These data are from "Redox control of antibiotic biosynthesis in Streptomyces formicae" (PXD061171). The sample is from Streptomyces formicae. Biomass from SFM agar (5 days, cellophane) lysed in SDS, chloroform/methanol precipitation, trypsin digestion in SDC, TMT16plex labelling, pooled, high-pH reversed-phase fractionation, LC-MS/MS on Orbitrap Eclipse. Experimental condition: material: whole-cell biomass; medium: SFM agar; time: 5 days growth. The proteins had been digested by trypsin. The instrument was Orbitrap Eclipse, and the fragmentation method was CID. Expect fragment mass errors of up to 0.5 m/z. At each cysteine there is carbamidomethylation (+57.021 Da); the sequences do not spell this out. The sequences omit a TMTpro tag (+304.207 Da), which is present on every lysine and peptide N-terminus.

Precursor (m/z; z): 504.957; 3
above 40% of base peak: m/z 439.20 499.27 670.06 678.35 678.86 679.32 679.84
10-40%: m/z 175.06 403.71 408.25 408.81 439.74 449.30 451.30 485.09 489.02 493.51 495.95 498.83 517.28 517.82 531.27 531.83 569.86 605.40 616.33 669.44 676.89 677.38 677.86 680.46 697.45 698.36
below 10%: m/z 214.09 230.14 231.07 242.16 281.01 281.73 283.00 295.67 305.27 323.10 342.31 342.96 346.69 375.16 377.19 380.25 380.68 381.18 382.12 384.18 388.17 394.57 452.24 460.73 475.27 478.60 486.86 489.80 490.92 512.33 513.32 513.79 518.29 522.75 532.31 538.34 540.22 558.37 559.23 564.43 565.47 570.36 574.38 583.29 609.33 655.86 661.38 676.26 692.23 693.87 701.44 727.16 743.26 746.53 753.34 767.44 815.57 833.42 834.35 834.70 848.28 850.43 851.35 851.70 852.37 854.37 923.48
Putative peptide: REIGHGALAER (confidence 99%)
Molecular formula: C58[13C]7H110N20[15N]2O19
Monoisotopic mass: 1511.8493 Da
Explained intensity: 21%
Bond coverage: 6 of 10
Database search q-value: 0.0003
Source protein: Polyribonucleotide nucleotidyltransferase (pnp, A0ABY3WHJ1)
Residues: 423-433
Organism: Streptomyces formicae
Neutral mass: 1511.849 Da
Peak identities: b10++ 670.06 | precursor-H2O+++ 499.27 | y10-H2O++ 517.82 | b9++ 605.40 | b5++ 449.30 | y6 616.33 | y1 175.06 | b8++ 569.86 | y3 375.16 | y7 753.34 | y9 923.48